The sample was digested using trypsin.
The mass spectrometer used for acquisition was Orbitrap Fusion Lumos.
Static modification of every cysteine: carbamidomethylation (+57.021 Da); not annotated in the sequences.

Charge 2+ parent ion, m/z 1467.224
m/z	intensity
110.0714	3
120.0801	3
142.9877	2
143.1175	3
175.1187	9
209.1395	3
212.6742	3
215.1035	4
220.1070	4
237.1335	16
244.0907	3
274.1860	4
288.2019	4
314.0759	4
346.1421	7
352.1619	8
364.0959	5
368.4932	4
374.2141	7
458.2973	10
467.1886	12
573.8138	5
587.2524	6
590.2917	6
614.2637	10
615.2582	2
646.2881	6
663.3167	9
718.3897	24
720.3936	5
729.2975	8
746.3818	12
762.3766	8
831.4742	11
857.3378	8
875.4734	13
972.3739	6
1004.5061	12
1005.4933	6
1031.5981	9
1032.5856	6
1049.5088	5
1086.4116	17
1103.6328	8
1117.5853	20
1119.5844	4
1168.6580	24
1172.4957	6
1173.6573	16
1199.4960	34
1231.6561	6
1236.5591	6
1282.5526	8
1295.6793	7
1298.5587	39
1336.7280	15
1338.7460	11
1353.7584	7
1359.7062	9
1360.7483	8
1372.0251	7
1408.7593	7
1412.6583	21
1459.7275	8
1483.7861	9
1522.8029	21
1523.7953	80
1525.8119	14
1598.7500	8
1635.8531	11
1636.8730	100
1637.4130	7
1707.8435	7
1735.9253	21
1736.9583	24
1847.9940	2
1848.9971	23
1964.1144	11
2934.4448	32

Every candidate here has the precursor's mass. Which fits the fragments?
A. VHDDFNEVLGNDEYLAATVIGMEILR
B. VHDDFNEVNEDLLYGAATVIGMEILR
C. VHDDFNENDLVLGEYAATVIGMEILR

The answer is VHDDFNENDLVLGEYAATVIGMEILR, option C. Matched b and y ion counts: 11 for A, 12 for B and 18 for C.

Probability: 0.99
Peaks accounted for: 110.0714 imm H, 120.0801 imm F, 175.1187 y1+, 209.1395 a2+, 237.1335 b2+, 288.2019 y2+, 352.1619 b3+, 467.1886 b4+, 614.2637 b5+, 718.3897 y6+, 831.4742 y7+, 857.3378 b7+, 1031.5981 y9+, 1086.4116 b9+, 1173.6573 y11+, 1199.4960 b10+, 1298.5587 b11+, 1336.7280 y12+, 1522.8029 y14+, 1635.8531 y15+, 1847.9940 y17+